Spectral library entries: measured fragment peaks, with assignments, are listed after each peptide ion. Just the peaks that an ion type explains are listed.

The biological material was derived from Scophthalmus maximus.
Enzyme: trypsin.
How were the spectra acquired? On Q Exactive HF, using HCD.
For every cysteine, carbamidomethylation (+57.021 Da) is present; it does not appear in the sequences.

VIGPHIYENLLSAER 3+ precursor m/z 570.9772
110.07 10 imm H
136.08 14 imm Y
173.13 11 int LS-CO
175.12 21 y1
185.16 30 a2
201.12 8 int LS
213.16 10 b2
292.14 7 int GPH
375.20 12 y3
405.23 6 int IGPH
462.23 100 y4
512.26 7 b9^2
557.30 4 y5-H2O
575.31 65 y5
617.38 5 b6
672.85 5 y11^2
688.39 4 y6
741.37 9 y13-NH3^2
749.89 8 y13^2
780.45 4 b7
797.92 4 y14-NH3^2
806.43 4 y14^2
909.49 11 b8
1023.53 45 b9
1094.55 9 y9
1136.60 20 b10
1207.62 5 y10
Certainty: secure, 99%

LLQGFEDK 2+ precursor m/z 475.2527
120.08 49 imm F
129.10 22 y1-H2O
130.09 10 y1-NH3
147.11 17 y1
199.18 100 a2
205.10 3 int GF
227.18 25 b2
242.15 5 int LQ
262.14 19 y2
353.16 17 y6-H2O^2
362.17 3 y6^2
373.17 6 y3-H2O
391.18 8 y3
418.71 5 y7^2
446.24 5 int LQGF
538.25 8 y4
595.27 50 y5
705.32 23 y6-H2O
706.31 71 y6-NH3
723.33 65 y6
836.41 30 y7
Certainty: secure, 99%

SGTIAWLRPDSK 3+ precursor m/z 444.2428
117.07 40 a2
129.10 41 y1-H2O
130.09 14 y1-NH3
145.06 41 b2
147.11 27 y1
157.13 9 int IA-CO
159.09 33 imm W
185.13 9 int IA
187.14 58 int TI-CO
197.13 14 int TI-H2O
215.14 19 int TI
216.14 11 y2-H2O
228.10 12 b3-H2O
234.14 100 y2
246.11 15 b3
341.18 8 b4-H2O
438.24 14 parent-H2O^3
451.25 27 y7^2
482.27 7 int LRPD
486.77 86 y8^2
543.31 33 y9^2
593.84 12 y10^2
602.33 16 y5
613.34 14 y11-H2O^2
622.34 16 y11^2
715.41 40 y6
901.49 40 y7
972.53 49 y8
Certainty: secure, 99%